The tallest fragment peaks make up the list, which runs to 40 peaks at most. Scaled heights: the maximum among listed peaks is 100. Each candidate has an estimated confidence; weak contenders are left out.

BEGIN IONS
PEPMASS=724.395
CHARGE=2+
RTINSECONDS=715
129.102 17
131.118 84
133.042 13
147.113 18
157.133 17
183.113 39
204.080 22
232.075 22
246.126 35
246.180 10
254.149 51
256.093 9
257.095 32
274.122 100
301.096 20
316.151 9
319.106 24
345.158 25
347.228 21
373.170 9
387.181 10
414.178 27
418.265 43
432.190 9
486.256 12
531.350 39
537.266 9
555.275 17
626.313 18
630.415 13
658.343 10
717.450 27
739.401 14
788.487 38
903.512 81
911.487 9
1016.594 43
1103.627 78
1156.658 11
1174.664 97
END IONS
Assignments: y1 = 147.113; y2 = 246.180; y3 = 347.228; y4 = 418.265; y5 = 531.350; y6 = 630.415; y7 = 717.450; y8 = 788.487; y9 = 903.512; y10 = 1016.594; y11 = 1103.627; y12 = 1174.664; b2 = 274.122; b3 = 345.158; b4 = 432.190; y1-H2O = 129.102; y12-H2O = 1156.658; b4-H2O = 414.178; a2 = 246.126; int. C[Carbamidomethyl]A-CO = 204.080; int. C[Carbamidomethyl]A = 232.075; int. C[Carbamidomethyl]AS-H2O = 301.096; int. SLD = 316.151; int. C[Carbamidomethyl]AS = 319.106; int. DASV = 373.170; imm(C(cam)) = 133.042
Putative peptide: LC[Carbamidomethyl]ASLDASVIATVK
Assignment confidence: firm, 99%
Modifications: carbamidomethylation on C2
Share of listed intensity explained: 72%
Backbone bonds with an ion: 12 of 13
Observed mass: 1446.775 Da
Order not shown by the fragments: L1-C2

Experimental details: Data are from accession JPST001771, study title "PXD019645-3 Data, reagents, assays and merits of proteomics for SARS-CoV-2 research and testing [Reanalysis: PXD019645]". The sample: material: cells. The peptides result from digestion with trypsin. Instrument for these spectra: Orbitrap Fusion Lumos.